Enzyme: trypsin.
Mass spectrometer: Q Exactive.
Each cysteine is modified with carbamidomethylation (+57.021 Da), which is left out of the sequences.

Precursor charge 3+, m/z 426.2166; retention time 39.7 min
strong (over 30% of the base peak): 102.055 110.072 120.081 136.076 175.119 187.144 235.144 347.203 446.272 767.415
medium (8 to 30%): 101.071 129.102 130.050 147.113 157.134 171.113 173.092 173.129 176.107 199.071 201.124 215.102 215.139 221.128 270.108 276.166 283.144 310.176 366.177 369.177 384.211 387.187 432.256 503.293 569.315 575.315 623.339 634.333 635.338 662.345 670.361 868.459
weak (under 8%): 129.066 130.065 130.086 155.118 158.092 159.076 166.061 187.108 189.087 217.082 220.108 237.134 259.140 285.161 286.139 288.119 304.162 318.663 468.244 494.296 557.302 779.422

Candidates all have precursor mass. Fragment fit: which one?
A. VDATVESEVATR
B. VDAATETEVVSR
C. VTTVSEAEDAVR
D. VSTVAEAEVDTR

The peptide is VDATVESEVATR (A). Totals of matched b and y ions: 9 for A, 3 for B, 2 for C and 3 for D.

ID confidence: very strong, 99%
Annotated peaks: [(175.119, "y1"), (276.166, "y2"), (347.203, "y3"), (446.272, "y4"), (575.315, "y5"), (662.345, "y6"), (215.102, "b2"), (286.139, "b3"), (387.187, "b4"), (158.092, "y1-NH3"), (259.140, "y2-NH3"), (557.302, "y5-H2O"), (369.177, "b4-H2O"), (468.244, "b5-H2O"), (187.108, "a2"), (270.108, "internal DAT-H2O"), (288.119, "internal DAT"), (102.055, "imm. E")]
Probably co-isolated: VYFTPTHSGLR/3 at m/z 426.56, with y4 432.256, y5 569.315, y6 670.361, y7 767.415, y8 868.459